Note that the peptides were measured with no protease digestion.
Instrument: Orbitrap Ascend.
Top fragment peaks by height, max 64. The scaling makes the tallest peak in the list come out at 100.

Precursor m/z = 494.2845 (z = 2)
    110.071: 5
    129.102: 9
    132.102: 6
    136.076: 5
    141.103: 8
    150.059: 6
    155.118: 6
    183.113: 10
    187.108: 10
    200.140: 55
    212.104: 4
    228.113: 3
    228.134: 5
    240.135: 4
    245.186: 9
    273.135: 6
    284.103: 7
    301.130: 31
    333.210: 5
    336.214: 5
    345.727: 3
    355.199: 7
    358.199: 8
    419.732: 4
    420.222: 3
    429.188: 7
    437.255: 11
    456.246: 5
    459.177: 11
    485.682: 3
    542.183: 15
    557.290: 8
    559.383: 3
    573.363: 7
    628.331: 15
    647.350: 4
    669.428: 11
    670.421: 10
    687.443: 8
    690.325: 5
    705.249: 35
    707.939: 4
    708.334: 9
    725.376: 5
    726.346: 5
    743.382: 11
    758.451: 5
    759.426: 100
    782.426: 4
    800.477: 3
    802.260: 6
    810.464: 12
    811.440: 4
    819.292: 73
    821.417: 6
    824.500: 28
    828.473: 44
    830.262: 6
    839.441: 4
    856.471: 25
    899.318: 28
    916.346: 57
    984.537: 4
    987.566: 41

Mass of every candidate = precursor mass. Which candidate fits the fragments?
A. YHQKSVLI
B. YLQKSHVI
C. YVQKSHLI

Best fit: A
Matched b and y ion counts: 10 for A, 4 for B and 5 for C.

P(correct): 0.99
Assignments:
828.473 a7+
987.566 precursor+
301.130 b2+
824.500 y7+
856.471 b7+
743.382 b6+
669.428 y6-H2O+
670.421 y6-NH3+
245.186 y2+
687.443 y6+
557.290 b4+
429.188 b3+
273.135 a2+
132.102 y1+
110.071 H immonium
136.076 Y immonium
725.376 b6-H2O+
419.732 b7-H2O++
839.441 b7-NH3+
559.383 y5+
420.222 b7-NH3++